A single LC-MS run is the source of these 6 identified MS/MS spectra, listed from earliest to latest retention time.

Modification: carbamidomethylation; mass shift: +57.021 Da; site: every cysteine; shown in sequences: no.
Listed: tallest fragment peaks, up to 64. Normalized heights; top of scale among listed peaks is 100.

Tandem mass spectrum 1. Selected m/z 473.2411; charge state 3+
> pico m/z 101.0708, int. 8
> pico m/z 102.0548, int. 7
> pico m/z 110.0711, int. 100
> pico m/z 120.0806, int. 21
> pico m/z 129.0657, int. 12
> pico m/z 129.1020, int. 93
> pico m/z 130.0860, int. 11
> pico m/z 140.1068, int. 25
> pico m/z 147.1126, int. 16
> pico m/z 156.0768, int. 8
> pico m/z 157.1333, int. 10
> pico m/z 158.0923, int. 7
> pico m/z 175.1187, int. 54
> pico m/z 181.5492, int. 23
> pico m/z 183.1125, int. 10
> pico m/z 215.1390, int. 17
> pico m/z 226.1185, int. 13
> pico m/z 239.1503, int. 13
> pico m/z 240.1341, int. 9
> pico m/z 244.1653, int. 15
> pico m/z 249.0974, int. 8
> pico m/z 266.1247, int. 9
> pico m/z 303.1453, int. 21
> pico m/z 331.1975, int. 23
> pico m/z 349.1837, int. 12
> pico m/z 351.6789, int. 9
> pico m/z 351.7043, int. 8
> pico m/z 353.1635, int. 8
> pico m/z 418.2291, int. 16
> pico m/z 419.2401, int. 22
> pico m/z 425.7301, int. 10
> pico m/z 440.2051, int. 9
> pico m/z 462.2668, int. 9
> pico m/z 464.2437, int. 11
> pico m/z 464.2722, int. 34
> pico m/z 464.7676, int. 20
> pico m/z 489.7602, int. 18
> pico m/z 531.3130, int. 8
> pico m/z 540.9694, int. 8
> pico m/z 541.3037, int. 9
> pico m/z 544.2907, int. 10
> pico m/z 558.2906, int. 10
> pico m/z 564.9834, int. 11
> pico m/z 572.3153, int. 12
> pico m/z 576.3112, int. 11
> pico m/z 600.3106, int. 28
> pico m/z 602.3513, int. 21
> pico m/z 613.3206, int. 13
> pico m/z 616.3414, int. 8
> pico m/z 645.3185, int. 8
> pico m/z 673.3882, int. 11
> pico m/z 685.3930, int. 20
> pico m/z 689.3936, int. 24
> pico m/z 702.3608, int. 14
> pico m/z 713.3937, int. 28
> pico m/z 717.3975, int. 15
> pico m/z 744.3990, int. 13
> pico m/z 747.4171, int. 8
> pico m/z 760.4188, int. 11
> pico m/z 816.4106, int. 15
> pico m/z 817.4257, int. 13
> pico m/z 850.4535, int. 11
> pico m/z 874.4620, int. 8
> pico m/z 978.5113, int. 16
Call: RPSSTALHQHHF
ID confidence: 90%
Competing matches: none close
Modified residues: none
Share of listed intensity explained: 28%
Protein: LIM domain-containing protein 1 (LIMD1, Q9UGP4)
Location: 665-676
Residues whose order the peaks leave open: R1-A6, H11-F12
Ion assignments: 303.1453 [y2], 440.2051 [y3], 353.1635 [y5++], 600.3106 [b6], 713.3937 [b7], 850.4535 [b8], 425.7301 [b8++], 978.5113 [b9], 489.7602 [b9++], 558.2906 [b10++], 572.3153 [a6], 101.0708 [Q immonium], 110.0711 [H immonium], 120.0806 [F immonium]

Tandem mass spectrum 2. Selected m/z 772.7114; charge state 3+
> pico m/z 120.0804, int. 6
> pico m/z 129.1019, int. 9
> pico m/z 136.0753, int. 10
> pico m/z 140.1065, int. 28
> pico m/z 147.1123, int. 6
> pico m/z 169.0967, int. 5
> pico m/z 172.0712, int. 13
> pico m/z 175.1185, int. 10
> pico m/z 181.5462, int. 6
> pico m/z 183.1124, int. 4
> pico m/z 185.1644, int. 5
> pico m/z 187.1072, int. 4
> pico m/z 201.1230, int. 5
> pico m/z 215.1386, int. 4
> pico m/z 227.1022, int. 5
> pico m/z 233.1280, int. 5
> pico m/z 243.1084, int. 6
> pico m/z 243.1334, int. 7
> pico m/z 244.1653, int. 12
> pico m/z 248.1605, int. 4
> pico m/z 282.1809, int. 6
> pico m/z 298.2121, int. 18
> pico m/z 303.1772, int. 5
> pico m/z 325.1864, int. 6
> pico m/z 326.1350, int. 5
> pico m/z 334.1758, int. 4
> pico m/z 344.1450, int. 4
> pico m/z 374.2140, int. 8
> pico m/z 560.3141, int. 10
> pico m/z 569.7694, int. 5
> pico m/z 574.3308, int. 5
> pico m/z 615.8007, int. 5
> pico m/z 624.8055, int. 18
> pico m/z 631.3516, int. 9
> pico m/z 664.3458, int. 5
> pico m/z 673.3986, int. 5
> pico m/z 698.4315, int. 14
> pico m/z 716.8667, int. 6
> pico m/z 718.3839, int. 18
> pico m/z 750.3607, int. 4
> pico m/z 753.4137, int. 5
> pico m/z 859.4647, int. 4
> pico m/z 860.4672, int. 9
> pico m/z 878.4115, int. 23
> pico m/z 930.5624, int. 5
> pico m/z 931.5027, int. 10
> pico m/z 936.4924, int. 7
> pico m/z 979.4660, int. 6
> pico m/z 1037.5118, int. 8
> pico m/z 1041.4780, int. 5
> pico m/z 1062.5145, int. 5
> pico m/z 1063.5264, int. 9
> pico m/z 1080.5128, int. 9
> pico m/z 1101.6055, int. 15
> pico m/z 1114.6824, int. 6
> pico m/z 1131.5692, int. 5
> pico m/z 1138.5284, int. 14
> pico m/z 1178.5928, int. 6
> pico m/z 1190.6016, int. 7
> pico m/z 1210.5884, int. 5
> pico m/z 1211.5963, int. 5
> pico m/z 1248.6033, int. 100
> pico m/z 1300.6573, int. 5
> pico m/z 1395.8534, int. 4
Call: GNAPVQVHFLDPYCSASVAGAR
ID confidence: 99%
Competing matches: none close
Modified residues: only the fixed ones
Share of listed intensity explained: 27%
Protein: Rhophilin-2 (RHPN2, Q8IUC4)
Location: 532-553
Residues whose order the peaks leave open: G1-N2, P4-D11, S17-V18, G20-A21
Ion assignments: 175.1185 [y1], 303.1772 [y3], 374.2140 [y4], 560.3141 [y6], 631.3516 [y7], 718.3839 [y8], 878.4115 [y9], 1041.4780 [y10], 1138.5284 [y11], 569.7694 [y11++], 1037.5118 [y19++], 172.0712 [b2], 243.1084 [b3], 1178.5928 [b11], 325.1864 [int(PVQ)], 120.0804 [F immonium], 136.0753 [Y immonium]
Likely also present: EVDVGLAADVGTLQR [z=2] - 344.1450 [b3], 574.3308 [y5], 673.3986 [y6], 859.4647 [y8]

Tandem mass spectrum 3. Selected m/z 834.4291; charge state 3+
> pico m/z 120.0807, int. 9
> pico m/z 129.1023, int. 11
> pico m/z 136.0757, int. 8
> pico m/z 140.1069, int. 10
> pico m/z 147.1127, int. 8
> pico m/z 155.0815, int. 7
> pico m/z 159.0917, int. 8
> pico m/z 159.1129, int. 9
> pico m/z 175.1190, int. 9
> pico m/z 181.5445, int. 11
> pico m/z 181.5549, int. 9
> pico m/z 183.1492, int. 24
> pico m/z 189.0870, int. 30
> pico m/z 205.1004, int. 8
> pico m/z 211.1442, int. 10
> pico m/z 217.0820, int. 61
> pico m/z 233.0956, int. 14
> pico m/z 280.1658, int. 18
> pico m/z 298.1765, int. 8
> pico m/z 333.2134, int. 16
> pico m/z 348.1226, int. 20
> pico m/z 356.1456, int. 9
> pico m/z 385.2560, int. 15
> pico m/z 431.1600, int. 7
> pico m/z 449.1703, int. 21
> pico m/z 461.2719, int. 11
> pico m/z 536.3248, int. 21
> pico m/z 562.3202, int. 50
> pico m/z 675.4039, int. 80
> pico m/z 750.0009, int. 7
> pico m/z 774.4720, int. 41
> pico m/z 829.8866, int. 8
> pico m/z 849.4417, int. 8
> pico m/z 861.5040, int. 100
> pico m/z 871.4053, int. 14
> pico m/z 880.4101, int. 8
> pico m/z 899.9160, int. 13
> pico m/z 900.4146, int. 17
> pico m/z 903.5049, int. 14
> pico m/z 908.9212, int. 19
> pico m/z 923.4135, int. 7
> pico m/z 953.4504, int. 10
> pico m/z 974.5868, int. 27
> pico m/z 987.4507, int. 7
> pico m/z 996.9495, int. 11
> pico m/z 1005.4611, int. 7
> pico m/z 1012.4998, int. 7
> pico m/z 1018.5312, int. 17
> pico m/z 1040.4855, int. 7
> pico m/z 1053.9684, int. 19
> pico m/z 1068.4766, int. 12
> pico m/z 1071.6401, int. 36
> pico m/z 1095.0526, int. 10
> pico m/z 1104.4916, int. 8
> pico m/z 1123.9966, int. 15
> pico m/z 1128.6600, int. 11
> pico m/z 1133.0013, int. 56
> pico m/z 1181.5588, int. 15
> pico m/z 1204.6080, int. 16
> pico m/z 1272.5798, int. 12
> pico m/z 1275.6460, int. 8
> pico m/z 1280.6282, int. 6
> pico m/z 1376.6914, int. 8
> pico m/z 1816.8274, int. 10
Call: LRQPPPCYLTAWDGSNFLPLR
ID confidence: 90%
Competing matches: none close
Modified residues: only the fixed ones
Share of listed intensity explained: 11%
Protein: Guanine nucleotide-exchange factor SEC12 (PREB, Q9HCU5)
Location: 274-294
Residues whose order the peaks leave open: L1-C7, G14-L18, P19-L20
Ion assignments: 175.1190 [y1], 385.2560 [y3], 903.5049 [y8], 1018.5312 [y9], 1204.6080 [y10], 1275.6460 [y11], 1376.6914 [y12], 849.4417 [b7], 1012.4998 [b8], 120.0807 [F immonium], 136.0757 [Y immonium], 159.0917 [W immonium]
Likely also present: SEMTPEELQKREEEEFNTGPLSVLTQSVK [z=4] - 147.1127 [y1], 217.0820 [b2], 333.2134 [y3], 348.1226 [b3], 449.1703 [b4], 461.2719 [y4], 562.3202 [y5], 675.4039 [y6], 774.4720 [y7], 861.5040 [y8], 974.5868 [y9], 1071.6401 [y10], 1128.6600 [y11]

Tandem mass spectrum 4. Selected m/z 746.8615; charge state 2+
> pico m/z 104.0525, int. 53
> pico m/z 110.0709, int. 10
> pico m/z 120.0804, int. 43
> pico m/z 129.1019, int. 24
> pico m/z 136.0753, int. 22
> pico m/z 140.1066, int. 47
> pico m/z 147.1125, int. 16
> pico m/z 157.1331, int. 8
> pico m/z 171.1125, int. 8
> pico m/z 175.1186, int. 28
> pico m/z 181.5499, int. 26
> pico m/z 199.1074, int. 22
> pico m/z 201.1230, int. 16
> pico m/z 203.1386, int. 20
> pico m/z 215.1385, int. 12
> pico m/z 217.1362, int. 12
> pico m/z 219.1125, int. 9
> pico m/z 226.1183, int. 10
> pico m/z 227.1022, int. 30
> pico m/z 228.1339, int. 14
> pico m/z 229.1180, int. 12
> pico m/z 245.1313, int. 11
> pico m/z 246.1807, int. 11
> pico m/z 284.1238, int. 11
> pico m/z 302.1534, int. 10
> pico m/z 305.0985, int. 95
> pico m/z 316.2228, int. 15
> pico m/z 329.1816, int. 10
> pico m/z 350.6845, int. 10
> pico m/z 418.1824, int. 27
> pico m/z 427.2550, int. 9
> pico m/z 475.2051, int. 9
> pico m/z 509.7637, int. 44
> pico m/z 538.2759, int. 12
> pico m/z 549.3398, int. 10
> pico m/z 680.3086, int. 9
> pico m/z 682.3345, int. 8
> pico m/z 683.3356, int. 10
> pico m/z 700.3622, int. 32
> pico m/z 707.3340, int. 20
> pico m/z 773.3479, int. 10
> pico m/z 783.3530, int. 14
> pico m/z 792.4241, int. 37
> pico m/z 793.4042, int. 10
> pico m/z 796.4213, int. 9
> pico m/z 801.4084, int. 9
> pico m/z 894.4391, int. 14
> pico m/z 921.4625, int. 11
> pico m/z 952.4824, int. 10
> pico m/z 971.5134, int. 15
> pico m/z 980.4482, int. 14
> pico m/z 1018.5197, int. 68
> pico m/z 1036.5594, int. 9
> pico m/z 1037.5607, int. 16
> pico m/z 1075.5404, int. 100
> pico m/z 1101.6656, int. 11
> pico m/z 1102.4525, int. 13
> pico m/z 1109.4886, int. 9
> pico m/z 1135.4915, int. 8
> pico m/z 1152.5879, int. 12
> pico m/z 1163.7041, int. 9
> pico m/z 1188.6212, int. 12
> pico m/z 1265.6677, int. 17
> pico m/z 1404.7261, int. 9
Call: [+42.0106]-MMLGPEGGEGFVVK
ID confidence: 99%
Competing matches: none close
Modified residues: acetylation on the N-terminus
Share of listed intensity explained: 54%
Protein: Heterogeneous nuclear ribonucleoprotein F (HNRNPF, P52597)
Location: 1-14
Residues whose order the peaks leave open: M1-M2, G7-E9, G10-V12
Ion assignments: 147.1125 [y1], 246.1807 [y2], 549.3398 [y5], 792.4241 [y8], 921.4625 [y9], 1018.5197 [y10], 509.7637 [y10++], 1075.5404 [y11], 538.2759 [y11++], 1188.6212 [y12], 305.0985 [b2], 418.1824 [b3], 475.2051 [b4], 129.1019 [y1-H2O], 171.1125 [int(LG)], 199.1074 [int(PE-CO)], 217.1362 [int(ML-CO)], 227.1022 [int(PE)], 245.1313 [int(ML)], 284.1238 [int(GPE)], 302.1534 [int(MLG)], 104.0525 [M immonium], 120.0804 [F immonium]

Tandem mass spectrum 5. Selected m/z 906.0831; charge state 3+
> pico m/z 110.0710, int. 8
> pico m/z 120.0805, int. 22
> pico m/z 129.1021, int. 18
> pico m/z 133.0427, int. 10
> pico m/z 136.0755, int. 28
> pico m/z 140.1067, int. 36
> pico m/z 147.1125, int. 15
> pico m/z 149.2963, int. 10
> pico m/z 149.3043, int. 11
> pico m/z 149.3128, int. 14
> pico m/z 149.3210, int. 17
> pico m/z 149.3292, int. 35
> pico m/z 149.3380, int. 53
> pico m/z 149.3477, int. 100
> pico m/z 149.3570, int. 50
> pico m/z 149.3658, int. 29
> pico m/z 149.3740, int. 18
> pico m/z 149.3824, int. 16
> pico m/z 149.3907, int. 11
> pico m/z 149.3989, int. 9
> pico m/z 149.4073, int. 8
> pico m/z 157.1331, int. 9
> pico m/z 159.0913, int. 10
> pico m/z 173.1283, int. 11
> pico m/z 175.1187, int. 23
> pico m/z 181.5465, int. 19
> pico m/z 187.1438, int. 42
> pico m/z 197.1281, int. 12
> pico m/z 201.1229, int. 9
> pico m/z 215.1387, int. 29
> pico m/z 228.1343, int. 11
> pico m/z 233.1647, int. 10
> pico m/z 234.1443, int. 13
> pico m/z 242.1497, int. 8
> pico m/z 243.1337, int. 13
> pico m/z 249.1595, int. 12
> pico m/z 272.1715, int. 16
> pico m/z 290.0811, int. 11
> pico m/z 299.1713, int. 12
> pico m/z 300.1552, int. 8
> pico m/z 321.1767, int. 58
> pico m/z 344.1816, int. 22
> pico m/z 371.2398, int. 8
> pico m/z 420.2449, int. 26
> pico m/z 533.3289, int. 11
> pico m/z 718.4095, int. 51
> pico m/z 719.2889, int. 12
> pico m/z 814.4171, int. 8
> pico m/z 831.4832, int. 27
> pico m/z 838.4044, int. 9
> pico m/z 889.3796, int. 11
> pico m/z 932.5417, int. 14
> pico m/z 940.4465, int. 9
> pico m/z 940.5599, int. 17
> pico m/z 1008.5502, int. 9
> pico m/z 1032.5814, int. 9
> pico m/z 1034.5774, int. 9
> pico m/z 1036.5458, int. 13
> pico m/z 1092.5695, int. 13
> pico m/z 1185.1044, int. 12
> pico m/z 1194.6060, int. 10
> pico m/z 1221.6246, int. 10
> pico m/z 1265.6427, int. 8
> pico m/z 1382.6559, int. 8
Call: TIELSDDDFLGECECTLGQIVSSK
ID confidence: 99%
Competing matches: none close
Modified residues: only the fixed ones
Share of listed intensity explained: 33%
Protein: Copine-3 (CPNE3, O75131)
Location: 86-109
Residues whose order the peaks leave open: T1-I2, L4-D8, F9-E14, T16-L17, G18-Q19
Ion assignments: 147.1125 [y1], 234.1443 [y2], 321.1767 [y3], 420.2449 [y4], 533.3289 [y5], 718.4095 [y7], 932.5417 [y9], 1092.5695 [y10], 215.1387 [b2], 344.1816 [b3], 889.3796 [b8], 129.1021 [y1-H2O], 197.1281 [b2-H2O], 187.1438 [a2], 299.1713 [int(LGQ)], 300.1552 [int(LGE)], 120.0805 [F immonium], 133.0427 [C(cam) immonium]

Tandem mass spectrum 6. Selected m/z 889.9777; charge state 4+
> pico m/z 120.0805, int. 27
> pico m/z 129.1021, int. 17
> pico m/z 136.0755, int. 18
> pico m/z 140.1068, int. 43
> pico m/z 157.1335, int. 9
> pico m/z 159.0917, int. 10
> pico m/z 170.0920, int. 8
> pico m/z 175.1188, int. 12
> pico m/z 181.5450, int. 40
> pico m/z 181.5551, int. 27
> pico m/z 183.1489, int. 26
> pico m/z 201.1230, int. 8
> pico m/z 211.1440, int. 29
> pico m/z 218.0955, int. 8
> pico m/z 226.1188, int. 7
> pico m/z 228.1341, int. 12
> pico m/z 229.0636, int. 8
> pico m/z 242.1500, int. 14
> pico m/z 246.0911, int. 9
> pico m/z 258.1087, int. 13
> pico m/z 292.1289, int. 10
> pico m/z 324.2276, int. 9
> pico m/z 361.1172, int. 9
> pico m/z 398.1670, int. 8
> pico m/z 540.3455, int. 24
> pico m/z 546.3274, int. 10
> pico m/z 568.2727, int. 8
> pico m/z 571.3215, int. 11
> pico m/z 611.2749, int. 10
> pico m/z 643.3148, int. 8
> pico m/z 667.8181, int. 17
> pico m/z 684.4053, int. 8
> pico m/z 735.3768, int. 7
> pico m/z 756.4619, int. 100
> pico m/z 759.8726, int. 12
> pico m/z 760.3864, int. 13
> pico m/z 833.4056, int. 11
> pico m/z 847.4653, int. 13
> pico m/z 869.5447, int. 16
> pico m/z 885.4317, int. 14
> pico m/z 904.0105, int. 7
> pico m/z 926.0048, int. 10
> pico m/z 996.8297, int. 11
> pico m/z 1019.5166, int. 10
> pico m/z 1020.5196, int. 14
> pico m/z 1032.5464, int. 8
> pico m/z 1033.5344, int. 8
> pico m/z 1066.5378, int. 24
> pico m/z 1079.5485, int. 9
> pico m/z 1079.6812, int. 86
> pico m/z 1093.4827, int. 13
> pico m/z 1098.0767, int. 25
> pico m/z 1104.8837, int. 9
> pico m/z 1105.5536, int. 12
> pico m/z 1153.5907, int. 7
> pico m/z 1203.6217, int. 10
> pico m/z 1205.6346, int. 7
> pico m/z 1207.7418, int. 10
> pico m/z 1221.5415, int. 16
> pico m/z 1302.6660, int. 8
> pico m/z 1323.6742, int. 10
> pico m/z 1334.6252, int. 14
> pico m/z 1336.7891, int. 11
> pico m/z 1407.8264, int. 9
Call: ESQAKEQYEQILAFVQGTVAEGAPIIPISAQLK
ID confidence: 90%
Competing matches: none close
Modified residues: none
Share of listed intensity explained: 57%
Protein: Eukaryotic translation initiation factor 2 subunit 3 (EIF2S3, P41091)
Location: 197-229
Residues whose order the peaks leave open: E1-E9, L12-A13, V15-V19, G22-A23, P24-I25, P27-I28, S29-K33
Ion assignments: 546.3274 [y5], 756.4619 [y7], 869.5447 [y8], 1079.6812 [y10], 540.3455 [y10++], 1207.7418 [y12], 1336.7891 [y13], 1407.8264 [y14], 1093.4827 [b9], 1221.5415 [b10], 611.2749 [b10++], 1334.6252 [b11], 667.8181 [b11++], 759.8726 [b13++], 833.4056 [b14++], 129.1021 [y1-H2O], 398.1670 [b4-H2O], 1066.5378 [b19-H2O++], 183.1489 [int(PI-CO)], 201.1230 [int(TV)], 211.1440 [int(PI)], 226.1188 [int(GAP)], 228.1341 [int(VQ)], 242.1500 [int(QI)], 258.1087 [int(EQ)], 292.1289 [int(QY)], 324.2276 [int(PII)], 120.0805 [F immonium], 136.0755 [Y immonium]

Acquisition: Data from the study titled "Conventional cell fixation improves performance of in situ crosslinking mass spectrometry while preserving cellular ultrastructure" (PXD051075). Species in the dataset: Escherichia coli and Homo sapiens. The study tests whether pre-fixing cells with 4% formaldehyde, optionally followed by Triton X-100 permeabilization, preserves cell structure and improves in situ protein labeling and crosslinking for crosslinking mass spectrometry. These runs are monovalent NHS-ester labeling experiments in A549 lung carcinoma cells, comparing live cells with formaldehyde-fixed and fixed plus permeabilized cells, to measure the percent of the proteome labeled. Conditions of this sample: strain: A549; material: cells; treatment: 4% formaldehyde fixation; dose: 1 mM labeling reagent; time: 30 min labeling; medium: Ham's F-12K with 10% FBS. The protease here was trypsin. Instrument = Orbitrap Eclipse; fragmentation = HCD.